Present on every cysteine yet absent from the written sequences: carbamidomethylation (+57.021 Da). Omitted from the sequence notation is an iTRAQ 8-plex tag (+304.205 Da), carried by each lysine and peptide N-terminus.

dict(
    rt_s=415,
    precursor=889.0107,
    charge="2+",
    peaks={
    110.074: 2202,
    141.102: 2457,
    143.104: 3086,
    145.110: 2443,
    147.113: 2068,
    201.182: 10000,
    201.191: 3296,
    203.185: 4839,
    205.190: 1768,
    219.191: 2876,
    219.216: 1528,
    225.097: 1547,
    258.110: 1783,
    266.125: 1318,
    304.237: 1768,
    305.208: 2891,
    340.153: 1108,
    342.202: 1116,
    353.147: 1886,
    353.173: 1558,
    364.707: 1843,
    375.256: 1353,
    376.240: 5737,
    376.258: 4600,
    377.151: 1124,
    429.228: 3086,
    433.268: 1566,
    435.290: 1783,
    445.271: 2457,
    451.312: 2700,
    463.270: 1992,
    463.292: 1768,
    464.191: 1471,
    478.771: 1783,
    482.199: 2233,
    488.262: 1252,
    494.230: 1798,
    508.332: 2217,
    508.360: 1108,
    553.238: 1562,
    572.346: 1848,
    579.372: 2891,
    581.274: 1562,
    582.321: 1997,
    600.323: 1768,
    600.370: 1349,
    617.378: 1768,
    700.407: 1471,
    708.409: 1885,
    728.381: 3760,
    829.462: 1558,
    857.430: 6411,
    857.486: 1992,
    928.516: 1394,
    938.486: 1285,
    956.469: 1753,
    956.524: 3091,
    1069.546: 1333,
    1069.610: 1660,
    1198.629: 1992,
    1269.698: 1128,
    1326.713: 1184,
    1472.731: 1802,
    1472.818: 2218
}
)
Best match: ASHQEVLEAGK, near certain, 99%
Calculated mass: 1775.9991 Da
Precursor error: +4.3 ppm
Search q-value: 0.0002
Source protein: Purine nucleoside phosphorylase (Pnp, P85973)
Location: 255-265
Species: Rattus norvegicus
Measured neutral mass: 1776.007 Da
Assigned peaks: immonium H 110.074, tag ion 305.208, internal-EVL 342.202, b1 376.240, b5++ 429.228, a2 435.290, b2-H2O 445.271, y1 451.312, b2 463.270, internal-SHQE 482.199, internal-HQEV 494.230, y2 508.332, a3 572.346, y3 579.372, b3-H2O 582.321, y4 708.409, b4 728.381, b5 857.430, b6-H2O 938.486, b6 956.524, b7 1069.610, b8 1198.629, b9 1269.698, b10 1326.713

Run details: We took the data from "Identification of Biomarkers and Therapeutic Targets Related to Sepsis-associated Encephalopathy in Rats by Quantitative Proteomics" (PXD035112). Organism: Rattus norvegicus. The study looks for brain proteins altered in sepsis-associated encephalopathy in a rat model. Rats got cecal ligation and puncture (CLP) or sham surgery, whole brains were taken 24 h later, and pooled brain lysates from both groups were compared by isobaric-labelled quantitative proteomics. Sample details: strain: Sprague-Dawley; material: whole brain tissue; time: 24 h after surgery; mixed groups: cecal ligation and puncture sepsis and sham surgery. The digesting enzyme was trypsin. These spectra were measured on TripleTOF 5600.